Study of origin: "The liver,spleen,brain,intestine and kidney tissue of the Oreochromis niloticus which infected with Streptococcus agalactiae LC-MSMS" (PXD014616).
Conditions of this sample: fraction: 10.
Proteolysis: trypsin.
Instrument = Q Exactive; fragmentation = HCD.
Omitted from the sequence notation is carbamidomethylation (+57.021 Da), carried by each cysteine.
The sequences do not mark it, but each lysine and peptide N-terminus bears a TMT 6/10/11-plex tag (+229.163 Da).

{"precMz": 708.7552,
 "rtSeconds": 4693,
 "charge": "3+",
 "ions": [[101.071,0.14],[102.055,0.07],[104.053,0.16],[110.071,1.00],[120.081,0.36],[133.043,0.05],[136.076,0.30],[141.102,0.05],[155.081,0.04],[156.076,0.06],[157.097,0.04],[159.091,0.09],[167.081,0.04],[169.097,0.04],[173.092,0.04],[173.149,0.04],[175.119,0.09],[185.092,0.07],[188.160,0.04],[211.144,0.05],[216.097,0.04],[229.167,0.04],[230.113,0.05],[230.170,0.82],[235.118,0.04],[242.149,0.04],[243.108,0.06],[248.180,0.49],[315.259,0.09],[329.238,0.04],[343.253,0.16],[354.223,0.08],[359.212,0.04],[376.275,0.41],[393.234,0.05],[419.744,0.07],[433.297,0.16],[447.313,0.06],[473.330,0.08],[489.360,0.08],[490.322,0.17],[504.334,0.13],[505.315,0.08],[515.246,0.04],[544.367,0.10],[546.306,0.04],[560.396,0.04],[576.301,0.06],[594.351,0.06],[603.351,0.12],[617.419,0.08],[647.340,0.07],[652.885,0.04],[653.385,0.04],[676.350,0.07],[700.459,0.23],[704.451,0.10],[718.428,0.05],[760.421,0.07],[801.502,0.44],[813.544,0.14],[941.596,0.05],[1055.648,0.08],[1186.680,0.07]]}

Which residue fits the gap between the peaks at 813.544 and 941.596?
Observed difference: 128.052. Matching residue: glutamine (Q). Residue mass: 128.059.

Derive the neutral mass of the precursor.
First m/z − 1.00728, then × 3: 2123.244 Da.

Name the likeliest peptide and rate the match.
1. LFPLIQNMHPSLAGK (confident, 99%)

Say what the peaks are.
101.071 -> imm(Q), 104.053 -> imm(M), 110.071 -> imm(H), 120.081 -> imm(F), 157.097 -> int. PS-CO, 167.081 -> int. PS-H2O, 185.092 -> int. PS, 211.144 -> int. PL, 230.170 -> cleaved tag, 235.118 -> int. HP, 242.149 -> int. IQ, 243.108 -> int. QN, 315.259 -> a1, 343.253 -> b1, 376.275 -> y1, 433.297 -> y2, 490.322 -> b2, 504.334 -> y3, 617.419 -> y4, 700.459 -> b4, 704.451 -> y5, 801.502 -> y6, 813.544 -> b5, 941.596 -> b6, 1055.648 -> b7, 1186.680 -> b8